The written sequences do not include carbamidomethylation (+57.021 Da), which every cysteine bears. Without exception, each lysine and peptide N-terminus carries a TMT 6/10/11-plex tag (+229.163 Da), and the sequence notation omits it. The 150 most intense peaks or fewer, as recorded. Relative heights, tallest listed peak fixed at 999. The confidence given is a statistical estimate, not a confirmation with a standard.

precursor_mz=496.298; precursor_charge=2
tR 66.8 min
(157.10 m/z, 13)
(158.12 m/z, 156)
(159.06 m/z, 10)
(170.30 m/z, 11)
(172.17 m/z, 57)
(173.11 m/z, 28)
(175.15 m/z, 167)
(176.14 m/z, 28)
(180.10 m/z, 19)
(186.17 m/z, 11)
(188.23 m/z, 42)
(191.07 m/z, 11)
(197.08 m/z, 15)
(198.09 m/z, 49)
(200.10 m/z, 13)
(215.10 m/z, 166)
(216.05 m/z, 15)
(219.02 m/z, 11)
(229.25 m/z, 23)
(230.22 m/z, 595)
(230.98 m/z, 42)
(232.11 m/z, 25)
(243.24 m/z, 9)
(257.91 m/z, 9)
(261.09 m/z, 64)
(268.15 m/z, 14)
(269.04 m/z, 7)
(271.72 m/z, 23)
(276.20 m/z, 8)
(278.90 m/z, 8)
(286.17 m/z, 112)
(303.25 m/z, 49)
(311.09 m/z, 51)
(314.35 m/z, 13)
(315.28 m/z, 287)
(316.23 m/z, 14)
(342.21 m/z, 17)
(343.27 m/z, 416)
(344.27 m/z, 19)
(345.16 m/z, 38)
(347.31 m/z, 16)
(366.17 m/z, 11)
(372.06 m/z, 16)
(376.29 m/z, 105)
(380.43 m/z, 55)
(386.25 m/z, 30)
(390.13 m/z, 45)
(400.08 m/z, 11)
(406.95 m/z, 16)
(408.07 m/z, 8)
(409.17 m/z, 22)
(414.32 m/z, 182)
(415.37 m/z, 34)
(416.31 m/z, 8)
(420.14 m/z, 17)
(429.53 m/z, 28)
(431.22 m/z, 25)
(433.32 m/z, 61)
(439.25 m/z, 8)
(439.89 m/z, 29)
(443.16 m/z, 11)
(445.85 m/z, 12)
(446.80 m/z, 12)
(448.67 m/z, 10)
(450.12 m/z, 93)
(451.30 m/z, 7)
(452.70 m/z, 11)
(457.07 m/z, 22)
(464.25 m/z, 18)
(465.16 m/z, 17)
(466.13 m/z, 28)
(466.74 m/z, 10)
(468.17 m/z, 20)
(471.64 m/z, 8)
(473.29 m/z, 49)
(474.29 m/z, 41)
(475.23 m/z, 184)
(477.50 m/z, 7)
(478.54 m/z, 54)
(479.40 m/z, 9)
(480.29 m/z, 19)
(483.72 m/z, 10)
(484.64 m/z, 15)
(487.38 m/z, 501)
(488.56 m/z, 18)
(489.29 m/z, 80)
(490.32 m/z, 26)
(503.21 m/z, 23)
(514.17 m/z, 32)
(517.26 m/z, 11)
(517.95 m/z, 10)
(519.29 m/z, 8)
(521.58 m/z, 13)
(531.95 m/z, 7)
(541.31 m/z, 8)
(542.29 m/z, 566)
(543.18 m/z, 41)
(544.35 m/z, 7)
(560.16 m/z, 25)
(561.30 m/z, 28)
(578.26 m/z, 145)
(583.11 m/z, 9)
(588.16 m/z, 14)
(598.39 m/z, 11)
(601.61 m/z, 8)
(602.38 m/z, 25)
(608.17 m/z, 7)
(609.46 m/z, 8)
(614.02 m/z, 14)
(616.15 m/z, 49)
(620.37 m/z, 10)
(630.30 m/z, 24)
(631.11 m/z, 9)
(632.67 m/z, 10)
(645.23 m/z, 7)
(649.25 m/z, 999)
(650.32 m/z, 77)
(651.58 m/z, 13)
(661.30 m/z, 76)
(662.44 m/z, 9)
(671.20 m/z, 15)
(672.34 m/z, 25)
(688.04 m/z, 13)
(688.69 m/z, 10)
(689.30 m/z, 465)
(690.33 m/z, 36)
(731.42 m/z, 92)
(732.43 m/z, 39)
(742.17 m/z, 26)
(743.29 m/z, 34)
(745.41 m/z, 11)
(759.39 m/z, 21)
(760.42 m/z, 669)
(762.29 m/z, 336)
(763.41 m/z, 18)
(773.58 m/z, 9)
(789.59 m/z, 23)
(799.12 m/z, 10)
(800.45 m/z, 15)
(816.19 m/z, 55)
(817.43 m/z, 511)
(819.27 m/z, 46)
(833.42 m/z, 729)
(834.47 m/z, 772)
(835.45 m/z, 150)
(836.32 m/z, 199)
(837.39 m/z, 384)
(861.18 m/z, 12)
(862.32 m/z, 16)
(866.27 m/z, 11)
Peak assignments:
y1 +R 175.15
y3 +AG 303.25
y4 +F 450.12
y5 +Q 578.26
y6 +A 649.25
b1 +I 343.27
b2 +A 414.32
b3 +Q 542.29
b4 +F 689.30
b5 +A 760.42
b6 +G 817.43
y1-17 158.12
y2-17 215.10
y3-17 286.17
y5-17 561.30
b4-17 672.34
b5-17 743.29
a1 315.28
a2 386.25
precursor-18(2+) 487.38
b2 iso1 415.37
y4 iso1 451.30
b3 iso1 543.18
y6 iso1 650.32
b4 iso1 690.33
Peptide candidates: {"IAQFAGR": "99%"}
Modifications: only the fixed ones
Elemental formula: C42[13C]4H75N12[15N]O11
Share of listed intensity explained: 49%
Bond coverage: 6 of 6
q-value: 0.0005

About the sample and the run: Organism(s): Paratrimastix pyriformis. Conditions of this sample: material: cells; tmt channels: differential centrifugation subcellular fractions (LOPIT). Proteins were proteolysed with trypsin. Fragmentation: CID; instrument: Orbitrap Fusion. Low-resolution MS/MS; allow 0.5 m/z on fragment masses.